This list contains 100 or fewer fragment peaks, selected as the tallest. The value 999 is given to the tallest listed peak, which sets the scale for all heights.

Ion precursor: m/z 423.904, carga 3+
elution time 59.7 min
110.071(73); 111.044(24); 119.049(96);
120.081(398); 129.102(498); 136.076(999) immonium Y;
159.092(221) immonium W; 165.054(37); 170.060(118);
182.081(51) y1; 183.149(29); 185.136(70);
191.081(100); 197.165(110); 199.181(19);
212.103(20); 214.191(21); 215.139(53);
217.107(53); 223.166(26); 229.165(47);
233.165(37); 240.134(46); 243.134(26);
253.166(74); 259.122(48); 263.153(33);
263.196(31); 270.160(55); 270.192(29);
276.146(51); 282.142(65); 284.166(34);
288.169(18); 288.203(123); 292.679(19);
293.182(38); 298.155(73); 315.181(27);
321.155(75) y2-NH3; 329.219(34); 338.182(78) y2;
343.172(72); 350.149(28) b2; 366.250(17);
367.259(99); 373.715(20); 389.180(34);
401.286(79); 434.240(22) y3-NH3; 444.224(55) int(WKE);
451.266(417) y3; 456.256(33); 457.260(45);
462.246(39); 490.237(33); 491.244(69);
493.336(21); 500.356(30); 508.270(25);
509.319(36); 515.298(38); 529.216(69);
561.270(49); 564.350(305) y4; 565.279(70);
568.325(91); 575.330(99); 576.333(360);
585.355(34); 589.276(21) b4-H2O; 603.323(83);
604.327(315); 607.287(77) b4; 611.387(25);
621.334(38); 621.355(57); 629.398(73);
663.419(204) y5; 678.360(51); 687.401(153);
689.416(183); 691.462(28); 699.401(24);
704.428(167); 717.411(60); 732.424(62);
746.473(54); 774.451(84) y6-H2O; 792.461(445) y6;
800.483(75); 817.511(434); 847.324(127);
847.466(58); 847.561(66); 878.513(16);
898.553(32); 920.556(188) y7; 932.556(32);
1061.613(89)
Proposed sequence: YWKEVLLRY
Probability correct: 0.99
Mods: none
Theoretical neutral mass: 1268.6917 Da
Intensity explained: 34%
Bonds covered: 7 of 8
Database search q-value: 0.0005
Protein: Histone acetyltransferase KAT7 (KAT7, O95251)
Residues: 522-530
Protein's organism: Homo sapiens
Measured neutral mass: 1268.690 Da
Order not shown by the fragments: Y1-W2

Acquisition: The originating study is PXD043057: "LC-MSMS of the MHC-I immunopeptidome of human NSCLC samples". Sample from Homo sapiens. Recorded for this sample: material: lung tumor tissue; clinical group: non-small cell lung carcinoma; extract: MHC class I immunoprecipitation (W6/32), eluted peptides. Sample preparation did not include digestion with a protease. For these measurements the instrument was orbitrap.